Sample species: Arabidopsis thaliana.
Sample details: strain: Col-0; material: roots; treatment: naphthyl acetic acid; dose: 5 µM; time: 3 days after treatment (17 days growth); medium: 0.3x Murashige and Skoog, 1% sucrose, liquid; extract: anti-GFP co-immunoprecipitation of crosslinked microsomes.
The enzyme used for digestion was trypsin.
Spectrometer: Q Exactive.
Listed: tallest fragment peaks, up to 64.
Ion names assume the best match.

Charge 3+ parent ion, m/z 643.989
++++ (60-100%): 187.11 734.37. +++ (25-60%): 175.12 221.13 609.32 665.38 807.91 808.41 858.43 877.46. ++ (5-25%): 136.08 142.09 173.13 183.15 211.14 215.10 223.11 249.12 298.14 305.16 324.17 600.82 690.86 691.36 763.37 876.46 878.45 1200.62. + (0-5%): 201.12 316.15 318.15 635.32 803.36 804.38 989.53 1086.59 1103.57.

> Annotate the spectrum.
175.12 y1
665.38 y5
877.46 y7
609.32 y10^2
690.86 y11^2
734.37 y12^2
807.91 y13^2
858.43 y14^2
215.10 b2
316.15 b3
305.16 y2-NH3
763.37 y6-NH3
1103.57 y9-NH3
1200.62 y10-NH3
298.14 b3-H2O
187.11 a2
173.13 int VT-CO
201.12 int VT
221.13 int TF-CO
249.12 int TF
136.08 imm(Y)
691.36 y11^2 iso1
808.41 y13^2 iso1

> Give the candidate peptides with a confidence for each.
DVTFSYPSRPDVMIFR (high)

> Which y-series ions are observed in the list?
y1, y5, y7, y10, y11, y12, y13 and y14.